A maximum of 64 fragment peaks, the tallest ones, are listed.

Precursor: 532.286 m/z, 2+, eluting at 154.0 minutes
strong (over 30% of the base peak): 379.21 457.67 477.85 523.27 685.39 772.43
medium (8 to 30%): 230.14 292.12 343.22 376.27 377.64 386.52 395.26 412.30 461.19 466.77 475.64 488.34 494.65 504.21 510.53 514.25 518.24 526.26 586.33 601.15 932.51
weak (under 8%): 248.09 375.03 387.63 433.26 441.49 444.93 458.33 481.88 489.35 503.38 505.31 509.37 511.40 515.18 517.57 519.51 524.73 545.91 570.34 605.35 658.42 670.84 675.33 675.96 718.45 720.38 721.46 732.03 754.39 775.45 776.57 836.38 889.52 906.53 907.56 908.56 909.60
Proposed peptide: [TMT6plex]-LGGEVSC[Carbamidomethyl]L
Reliability: high, 99%
Modified residues: a TMT 6/10/11-plex tag on the N-terminus and carbamidomethylation on C7 | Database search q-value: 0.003 | From protein: Electron transfer flavoprotein subunit alpha, mitochondrial (Etfa, P13803) | Position in protein: 47-54 | Species: Rattus norvegicus | Termini: one end was not made by the enzyme
Fragment ions: 292.12 -> y2, 343.22 -> b1, 379.21 -> y3, 523.27 -> precursor-H2O^2+, 586.33 -> b4, 685.39 -> b5, 754.39 -> b6-H2O, 772.43 -> b6, 932.51 -> b7

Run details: Derived from Rattus norvegicus. Experimental condition: strain: Han Wistar (RjHan:WI); time: 12 weeks on diet; diet: CDAA and CSAA animals mixed in one TMT plex. The peptides come from proteins digested with trypsin. Fragmentation: CID; instrument: Orbitrap Fusion Lumos. Fragment m/z values are accurate only to about 0.5.